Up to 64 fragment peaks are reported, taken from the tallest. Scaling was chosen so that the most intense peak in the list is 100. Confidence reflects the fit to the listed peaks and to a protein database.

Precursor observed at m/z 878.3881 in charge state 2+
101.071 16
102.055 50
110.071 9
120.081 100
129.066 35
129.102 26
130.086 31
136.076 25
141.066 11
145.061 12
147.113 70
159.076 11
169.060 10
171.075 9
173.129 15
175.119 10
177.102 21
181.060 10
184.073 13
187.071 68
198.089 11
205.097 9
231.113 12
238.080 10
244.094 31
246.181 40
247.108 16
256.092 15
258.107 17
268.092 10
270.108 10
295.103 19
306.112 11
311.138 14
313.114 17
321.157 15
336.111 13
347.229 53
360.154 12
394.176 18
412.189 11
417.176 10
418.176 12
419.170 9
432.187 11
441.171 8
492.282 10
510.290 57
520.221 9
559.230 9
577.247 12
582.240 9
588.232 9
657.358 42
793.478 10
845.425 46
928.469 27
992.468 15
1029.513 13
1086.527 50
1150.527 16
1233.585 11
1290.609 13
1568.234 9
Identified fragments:
147.113,y1
246.181,y2
347.229,y3
510.290,y4
657.358,y5
845.425,y7
992.468,y8
1150.527,y10
129.066,b2
258.107,b3
129.102,y1-H2O
130.086,y1-NH3
492.282,y4-H2O
1029.513,y9-CH4SO
1086.527,y10-CH4SO
441.171,b6-H2O
101.071,a2
141.066,internal GT-H2O
145.061,internal GS
159.076,internal GT
169.060,internal GE-H2O
177.102,internal GF-CO
187.071,internal GE
205.097,internal GF
244.094,internal GEG
306.112,internal GTM[Oxidation]
311.138,internal FY
394.176,internal FYT-H2O
412.189,internal FYT
102.055,Imm-E
120.081,Imm-F
136.076,Imm-Y
Likeliest peptide: AGEGSGFGTM[Oxidation]GMFYTVK
Confidence in the match: near certain, 99%
Formula: C77H114N18O25S2
Calculated monoisotopic mass: 1754.7644 Da
Bonds covered: 10 of 16
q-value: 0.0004
Protein match: Heme-binding protein (JK351_12795, A0A8T5CGM3)
Location: 404-420

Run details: Source organism: Haloferax volcanii. The proteins had been digested by trypsin. MS/MS on LTQ Orbitrap Velos, fragmentation by HCD.